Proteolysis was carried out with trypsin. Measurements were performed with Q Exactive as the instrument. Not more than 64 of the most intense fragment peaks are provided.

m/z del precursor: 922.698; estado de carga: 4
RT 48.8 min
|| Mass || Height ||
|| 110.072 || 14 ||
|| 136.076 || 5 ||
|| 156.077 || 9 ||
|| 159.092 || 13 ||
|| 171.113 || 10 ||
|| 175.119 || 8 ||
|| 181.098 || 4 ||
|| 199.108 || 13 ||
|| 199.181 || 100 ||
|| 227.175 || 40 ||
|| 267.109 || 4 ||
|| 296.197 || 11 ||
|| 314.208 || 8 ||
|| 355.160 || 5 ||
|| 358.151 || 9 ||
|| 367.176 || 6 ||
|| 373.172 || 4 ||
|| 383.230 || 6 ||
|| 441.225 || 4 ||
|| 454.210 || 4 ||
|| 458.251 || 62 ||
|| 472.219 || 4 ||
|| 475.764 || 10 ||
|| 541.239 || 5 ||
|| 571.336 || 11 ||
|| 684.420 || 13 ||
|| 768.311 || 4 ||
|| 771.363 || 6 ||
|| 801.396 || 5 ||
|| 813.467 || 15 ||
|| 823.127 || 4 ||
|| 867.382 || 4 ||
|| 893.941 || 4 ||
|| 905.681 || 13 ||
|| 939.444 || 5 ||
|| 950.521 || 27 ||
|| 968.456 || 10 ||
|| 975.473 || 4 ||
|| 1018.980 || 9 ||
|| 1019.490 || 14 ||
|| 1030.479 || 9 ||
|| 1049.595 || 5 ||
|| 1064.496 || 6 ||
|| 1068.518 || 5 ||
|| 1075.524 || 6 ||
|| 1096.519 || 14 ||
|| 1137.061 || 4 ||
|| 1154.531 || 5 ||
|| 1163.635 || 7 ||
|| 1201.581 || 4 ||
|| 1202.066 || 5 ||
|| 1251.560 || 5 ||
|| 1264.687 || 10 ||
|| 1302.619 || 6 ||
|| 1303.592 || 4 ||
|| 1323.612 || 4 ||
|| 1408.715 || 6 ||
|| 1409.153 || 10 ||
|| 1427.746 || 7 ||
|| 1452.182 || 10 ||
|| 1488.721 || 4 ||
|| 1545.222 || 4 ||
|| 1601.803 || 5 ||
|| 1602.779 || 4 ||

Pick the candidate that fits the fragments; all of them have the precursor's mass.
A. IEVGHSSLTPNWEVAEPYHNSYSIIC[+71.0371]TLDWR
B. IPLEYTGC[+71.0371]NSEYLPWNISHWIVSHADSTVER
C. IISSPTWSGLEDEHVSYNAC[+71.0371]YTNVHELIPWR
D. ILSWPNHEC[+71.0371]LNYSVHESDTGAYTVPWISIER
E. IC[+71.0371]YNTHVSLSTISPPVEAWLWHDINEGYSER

It is C, IISSPTWSGLEDEHVSYNAC[+71.0371]YTNVHELIPWR.

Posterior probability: 99%
Peak annotations: y1 +R = 175.119, y3 +PW = 458.251, y4 +I = 571.336, y5 +L = 684.420, y6 +E = 813.467, y7 +H = 950.521, y7++ = 475.764, y8 +V = 1049.595, y9 +N = 1163.635, y10 +T = 1264.687, y11 +Y = 1427.746, y12 +C[+71.0371] = 1601.803, y12++ = 801.396, y14++ +NA = 893.941, y15++ +Y = 975.473, y16++ +S = 1018.980, y17++ +V = 1068.518, y18++ +H = 1137.061, y19++ +E = 1201.581, y21++ +ED = 1323.612, y23+++ +GL = 939.444, y24++ +S = 1452.182, y24+++ = 968.456, y25++ +W = 1545.222, y25+++ = 1030.479, y27+++ +PT = 1096.519, y29+++ +SS = 1154.531, b2 +II = 227.175, b3 +S = 314.208, y3-NH3 = 441.225, b3-H2O = 296.197, b4-H2O = 383.230, a2 = 199.181, int(GL) = 171.113, int(PT-H2O) = 181.098, int(PT) = 199.108, int(EH) = 267.109, int(SSPT) = 373.172, int(SPTW) = 472.219, imm(H) = 110.072, imm(Y) = 136.076, imm(W) = 159.092, y16++ M+1 = 1019.490